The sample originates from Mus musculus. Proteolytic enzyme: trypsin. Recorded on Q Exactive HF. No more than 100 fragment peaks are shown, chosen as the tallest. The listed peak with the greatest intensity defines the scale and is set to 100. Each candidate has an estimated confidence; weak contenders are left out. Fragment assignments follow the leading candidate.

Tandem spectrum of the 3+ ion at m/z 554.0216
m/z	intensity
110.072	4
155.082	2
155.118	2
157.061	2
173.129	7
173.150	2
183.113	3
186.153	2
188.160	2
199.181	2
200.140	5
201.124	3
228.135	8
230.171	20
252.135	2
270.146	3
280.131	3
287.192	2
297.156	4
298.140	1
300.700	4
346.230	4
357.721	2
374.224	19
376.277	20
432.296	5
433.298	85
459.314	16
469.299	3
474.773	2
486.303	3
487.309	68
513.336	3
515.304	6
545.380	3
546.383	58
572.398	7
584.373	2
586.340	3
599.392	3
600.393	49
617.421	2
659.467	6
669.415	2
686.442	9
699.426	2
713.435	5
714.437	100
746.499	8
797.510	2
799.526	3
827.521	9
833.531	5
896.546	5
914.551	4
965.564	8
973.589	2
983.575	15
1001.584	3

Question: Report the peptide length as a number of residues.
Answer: 12 residues in total.

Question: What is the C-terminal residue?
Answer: It is lysine (K).

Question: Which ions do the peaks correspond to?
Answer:
- y1 +K(+229.16), 376.28
- y2 +G, 433.30
- y3 +I, 546.38
- y4 +I, 659.47
- y5 +S, 746.50
- y6 +S, 833.53
- b1 +(+229.16)-G, 287.19
- b2 +S, 374.22
- b3 +I, 487.31
- b4 +I, 600.39
- b5 +N, 714.44
- b6 +I, 827.52
- b7 +S, 914.55
- b8 +S, 1001.58
- b3-H2O, 469.30
- b7-H2O, 896.55
- b8-H2O, 983.58
- a2, 346.23
- a3, 459.31
- a4, 572.40
- a5, 686.44
- a6, 799.53
- a8, 973.59
- int(SI-CO), 173.13
- int(SI-H2O), 183.11
- int(IN-CO), 200.14
- int(SI), 201.12
- int(IN), 228.14
- intact tag, 230.17

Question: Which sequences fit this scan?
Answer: (+229.16)-GSIINISSIIGK(+229.16) [0.99]